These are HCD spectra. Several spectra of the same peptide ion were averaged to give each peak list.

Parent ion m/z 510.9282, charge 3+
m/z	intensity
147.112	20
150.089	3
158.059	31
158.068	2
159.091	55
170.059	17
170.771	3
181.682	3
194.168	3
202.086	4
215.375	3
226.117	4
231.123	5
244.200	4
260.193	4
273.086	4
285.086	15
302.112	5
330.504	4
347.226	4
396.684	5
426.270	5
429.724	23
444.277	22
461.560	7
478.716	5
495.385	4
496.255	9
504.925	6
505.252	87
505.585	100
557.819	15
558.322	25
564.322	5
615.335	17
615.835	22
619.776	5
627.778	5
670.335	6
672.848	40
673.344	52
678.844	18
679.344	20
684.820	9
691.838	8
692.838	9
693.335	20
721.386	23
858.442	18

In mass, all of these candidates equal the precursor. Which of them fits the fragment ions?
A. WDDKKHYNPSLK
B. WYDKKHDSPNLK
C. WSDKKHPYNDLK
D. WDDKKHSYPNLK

Option A, WDDKKHYNPSLK. Ion matches (b and y): 13 for A, 9 for B, 4 for C and 11 for D.

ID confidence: high
Fragment matches: {"505.59": "p-17^3 13C", "505.25": "p-17^3", "159.09": "immonium W", "673.34": "y11^2 13C", "672.85": "y11^2", "558.32": "y5", "721.39": "y6", "429.72": "y7^2", "444.28": "y4", "615.84": "y10^2 13C", "147.11": "y1", "858.44": "y7", "615.34": "y10^2", "557.82": "y9^2", "692.84": "b11^2", "504.93": "p-18^3", "627.78": "b10-17^2", "478.72": "b7-17^2", "302.11": "b2", "426.27": "y4-18", "396.68": "b6-18^2", "347.23": "y3", "260.19": "y2"}